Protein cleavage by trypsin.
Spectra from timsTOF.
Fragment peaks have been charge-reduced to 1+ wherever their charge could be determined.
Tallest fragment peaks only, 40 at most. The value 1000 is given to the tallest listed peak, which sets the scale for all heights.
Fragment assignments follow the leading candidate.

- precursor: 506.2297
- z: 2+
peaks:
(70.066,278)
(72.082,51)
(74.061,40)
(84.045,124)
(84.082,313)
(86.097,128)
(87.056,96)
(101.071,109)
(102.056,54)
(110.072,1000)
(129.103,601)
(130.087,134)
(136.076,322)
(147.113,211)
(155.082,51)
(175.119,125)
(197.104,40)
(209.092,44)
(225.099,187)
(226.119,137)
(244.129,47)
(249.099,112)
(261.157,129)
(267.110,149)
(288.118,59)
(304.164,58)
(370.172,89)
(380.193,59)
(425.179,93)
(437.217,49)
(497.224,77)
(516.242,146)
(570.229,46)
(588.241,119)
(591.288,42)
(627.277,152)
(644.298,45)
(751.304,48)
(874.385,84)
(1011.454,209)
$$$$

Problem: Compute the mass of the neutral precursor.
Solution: 1010.445 Da, obtained as 2 × (m/z − 1.00728).

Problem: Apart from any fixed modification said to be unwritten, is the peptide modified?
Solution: No, none.

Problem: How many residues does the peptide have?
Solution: Length: 8 residues.

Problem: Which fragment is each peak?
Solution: 147.113 = y1 +K | 261.157 = y2 +N | 225.099 = b2 +HS | 425.179 = b4 +AE | 588.241 = b5 +Y | 751.304 = b6 +Y | 129.103 = y1-H2O | 130.087 = y1-NH3 | 244.129 = y2-NH3 | 570.229 = b5-H2O | 197.104 = a2 | 497.224 = parent-H2O^2 | 1011.454 = parent | 288.118 = int SAE | 84.045 = immonium E-H2O | 84.082 = immonium K-NH3 | 87.056 = immonium N | 102.056 = immonium E | 110.072 = immonium H | 136.076 = immonium Y

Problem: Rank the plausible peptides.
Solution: HSAEYYNK [secure]

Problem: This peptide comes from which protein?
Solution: Lymphocyte antigen (Q31136), residues 51 to 58; number of other genes with the same peptide: 1.

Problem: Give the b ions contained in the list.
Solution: b2, b4, b5 and b6.

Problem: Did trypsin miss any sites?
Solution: Count: 0.

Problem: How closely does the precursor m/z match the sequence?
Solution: The deviation from the calculated m/z of 506.2302 is -0.9 ppm.